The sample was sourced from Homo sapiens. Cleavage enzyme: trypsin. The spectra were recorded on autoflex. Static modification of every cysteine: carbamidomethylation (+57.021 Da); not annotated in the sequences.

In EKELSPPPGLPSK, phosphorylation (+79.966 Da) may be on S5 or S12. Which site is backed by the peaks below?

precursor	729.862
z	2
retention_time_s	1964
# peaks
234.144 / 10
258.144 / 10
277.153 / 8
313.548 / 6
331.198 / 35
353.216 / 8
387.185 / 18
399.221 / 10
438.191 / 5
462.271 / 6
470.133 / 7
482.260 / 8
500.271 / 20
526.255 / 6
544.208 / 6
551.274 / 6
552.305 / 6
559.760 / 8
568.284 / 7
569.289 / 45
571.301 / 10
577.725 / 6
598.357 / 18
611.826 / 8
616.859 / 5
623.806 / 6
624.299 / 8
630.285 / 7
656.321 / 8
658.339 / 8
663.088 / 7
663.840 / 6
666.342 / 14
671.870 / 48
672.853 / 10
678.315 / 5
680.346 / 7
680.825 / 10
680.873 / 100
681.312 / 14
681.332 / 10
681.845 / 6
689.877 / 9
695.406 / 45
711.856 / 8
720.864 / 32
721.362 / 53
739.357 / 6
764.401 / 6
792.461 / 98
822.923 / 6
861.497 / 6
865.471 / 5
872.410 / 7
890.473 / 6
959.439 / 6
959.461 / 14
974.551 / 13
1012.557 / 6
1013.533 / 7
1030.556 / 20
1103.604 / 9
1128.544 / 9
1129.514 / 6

The modification lies on S5, hence EKELS[+79.9663]PPPGLPSK. Putting the modification on S5 matches y3 at 331.198, y7 at 695.406 and y8 at 792.461; putting it on S12 does not.

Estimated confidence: almost certain, 99%
Fragment assignments: 680.87 -> parent-H3PO4 2+, 792.46 -> y8, 721.36 -> parent-NH3 2+, 569.29 -> b5-H3PO4, 695.41 -> y7, 331.20 -> y3, 720.86 -> parent-H2O 2+, 1030.56 -> b10-H3PO4, 500.27 -> b4, 387.19 -> b3, 598.36 -> y6, 666.34 -> b6-H3PO4, 959.46 -> y9, 258.14 -> b2, 234.14 -> y2, 1103.60 -> y11-H3PO4, 1128.54 -> b10, 482.26 -> b4-H2O, 552.31 -> y11-H3PO4 2+, 462.27 -> PPPGL internal